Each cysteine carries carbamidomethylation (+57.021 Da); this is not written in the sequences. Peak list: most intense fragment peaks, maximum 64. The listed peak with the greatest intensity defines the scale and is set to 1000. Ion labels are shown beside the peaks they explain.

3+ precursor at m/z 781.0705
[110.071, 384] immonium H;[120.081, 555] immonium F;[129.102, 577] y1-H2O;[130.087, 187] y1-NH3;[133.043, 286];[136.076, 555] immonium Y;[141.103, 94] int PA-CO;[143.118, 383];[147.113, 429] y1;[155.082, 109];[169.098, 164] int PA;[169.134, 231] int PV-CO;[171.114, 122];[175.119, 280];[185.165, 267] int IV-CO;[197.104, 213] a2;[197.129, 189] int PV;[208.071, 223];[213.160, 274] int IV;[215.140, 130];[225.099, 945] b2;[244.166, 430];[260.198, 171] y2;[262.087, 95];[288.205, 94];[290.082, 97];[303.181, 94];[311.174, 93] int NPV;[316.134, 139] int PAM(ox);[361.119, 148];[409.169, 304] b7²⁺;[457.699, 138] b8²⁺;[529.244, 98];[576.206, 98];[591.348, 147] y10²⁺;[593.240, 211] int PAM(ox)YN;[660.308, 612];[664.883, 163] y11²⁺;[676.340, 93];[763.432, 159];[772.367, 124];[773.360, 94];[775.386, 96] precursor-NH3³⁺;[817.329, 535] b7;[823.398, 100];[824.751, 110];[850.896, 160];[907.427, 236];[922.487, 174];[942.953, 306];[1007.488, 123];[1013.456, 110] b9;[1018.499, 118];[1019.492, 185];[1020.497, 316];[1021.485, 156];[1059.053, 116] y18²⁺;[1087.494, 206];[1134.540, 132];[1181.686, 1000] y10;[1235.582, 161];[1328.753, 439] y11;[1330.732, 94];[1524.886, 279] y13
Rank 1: SHPAM(ox)YNPVFPMNNRPIVIK
Confidence: 0.90
Calculated monoisotopic mass: 2340.1871 Da
Precursor error: +1.1 ppm
Intensity explained: 59%
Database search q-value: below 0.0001
Protein: Semaphorin-3A (SEMA3A, Q14563)
Location: 405-424
Protein's organism: Homo sapiens
Precursor neutral mass: 2340.190 Da
Order taken from the database: S1-H2, P3-N7, P11-V18

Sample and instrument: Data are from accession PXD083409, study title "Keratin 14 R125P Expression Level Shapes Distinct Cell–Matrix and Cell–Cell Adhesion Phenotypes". In terms of species, the sample is from Homo sapiens. Sample conditions: material: integrin adhesion complexes from keratinocytes; time: 72 h culture; extract: DTBP-crosslinked integrin adhesion complex isolation, in-gel trypsin digestion. Proteins were proteolysed with trypsin. Spectra were acquired on Q Exactive HF.